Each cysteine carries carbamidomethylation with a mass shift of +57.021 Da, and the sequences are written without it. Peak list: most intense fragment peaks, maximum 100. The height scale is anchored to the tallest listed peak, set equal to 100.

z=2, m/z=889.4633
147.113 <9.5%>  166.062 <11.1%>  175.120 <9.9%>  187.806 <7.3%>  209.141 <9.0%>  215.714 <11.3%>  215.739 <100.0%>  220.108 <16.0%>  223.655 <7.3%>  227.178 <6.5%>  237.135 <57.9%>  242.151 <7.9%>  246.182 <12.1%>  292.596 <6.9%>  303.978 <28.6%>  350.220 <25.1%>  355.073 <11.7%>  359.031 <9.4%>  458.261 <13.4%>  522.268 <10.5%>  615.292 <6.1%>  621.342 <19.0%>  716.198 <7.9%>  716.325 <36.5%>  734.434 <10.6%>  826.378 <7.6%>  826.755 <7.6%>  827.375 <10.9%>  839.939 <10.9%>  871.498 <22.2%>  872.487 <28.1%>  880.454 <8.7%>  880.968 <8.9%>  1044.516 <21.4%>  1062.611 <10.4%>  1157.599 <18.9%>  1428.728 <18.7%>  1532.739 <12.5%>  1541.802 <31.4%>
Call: unknown

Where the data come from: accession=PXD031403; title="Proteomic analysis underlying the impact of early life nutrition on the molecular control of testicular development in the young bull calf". Material from Bos taurus was analysed. Recorded for this sample: material: testes parenchyma. The protease used was trypsin. Mass spectrometer Q Exactive, fragmentation HCD.